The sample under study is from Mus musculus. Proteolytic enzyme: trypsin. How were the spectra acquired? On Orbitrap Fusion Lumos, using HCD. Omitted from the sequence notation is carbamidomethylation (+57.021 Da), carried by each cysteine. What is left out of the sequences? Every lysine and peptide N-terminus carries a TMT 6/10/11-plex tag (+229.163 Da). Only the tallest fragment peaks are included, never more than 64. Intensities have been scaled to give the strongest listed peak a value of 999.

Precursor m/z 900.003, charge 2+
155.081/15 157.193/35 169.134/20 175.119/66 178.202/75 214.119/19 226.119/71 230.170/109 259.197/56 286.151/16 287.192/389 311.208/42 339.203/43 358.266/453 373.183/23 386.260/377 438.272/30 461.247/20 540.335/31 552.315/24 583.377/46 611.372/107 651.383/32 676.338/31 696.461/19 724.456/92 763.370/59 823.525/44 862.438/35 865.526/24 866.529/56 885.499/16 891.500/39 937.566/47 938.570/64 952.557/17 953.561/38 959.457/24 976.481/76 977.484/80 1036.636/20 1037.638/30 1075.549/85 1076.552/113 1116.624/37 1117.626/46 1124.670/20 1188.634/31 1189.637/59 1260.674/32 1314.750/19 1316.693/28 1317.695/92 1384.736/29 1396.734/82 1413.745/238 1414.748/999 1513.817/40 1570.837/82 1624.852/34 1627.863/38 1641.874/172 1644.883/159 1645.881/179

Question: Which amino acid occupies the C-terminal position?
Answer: Arginine, symbol R.

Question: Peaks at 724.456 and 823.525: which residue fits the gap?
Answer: Subtraction gives 99.069, which matches the residue mass of valine (V) (99.068).

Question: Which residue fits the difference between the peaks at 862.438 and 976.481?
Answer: The gap is 114.043, which matches asparagine (N), residue mass 114.043.

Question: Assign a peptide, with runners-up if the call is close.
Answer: GVPGAIVNVSSQASQR
Posterior probability: 0.99

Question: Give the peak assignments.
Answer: 155.081 = int. PG | 175.119 = y1 | 214.119 = int. VN | 226.119 = int. PGA | 230.170 = whole tag | 259.197 = a1 | 286.151 = y2-17 | 287.192 = b1 | 339.203 = int. PGAI | 358.266 = a2 | 373.183 = y3-17 | 386.260 = b2 | 438.272 = int. PGAIV | 461.247 = y4 | 540.335 = b4 | 552.315 = int. PGAIVN | 583.377 = a5 | 611.372 = b5 | 676.338 = y6 | 696.461 = a6 | 724.456 = b6 | 763.370 = y7 | 823.525 = b7 | 862.438 = y8 | 937.566 = b8 | 959.457 = y9-17 | 976.481 = y9 | 977.484 = y9 iso1 | 1036.636 = b9 | 1075.549 = y10 | 1076.552 = y10 iso1 | 1188.634 = y11 | 1316.693 = y13 | 1413.745 = y14

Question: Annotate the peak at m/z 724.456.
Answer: The peak at m/z 724.456 is b6: the first 6 residues (GVPGAI), charge 1+.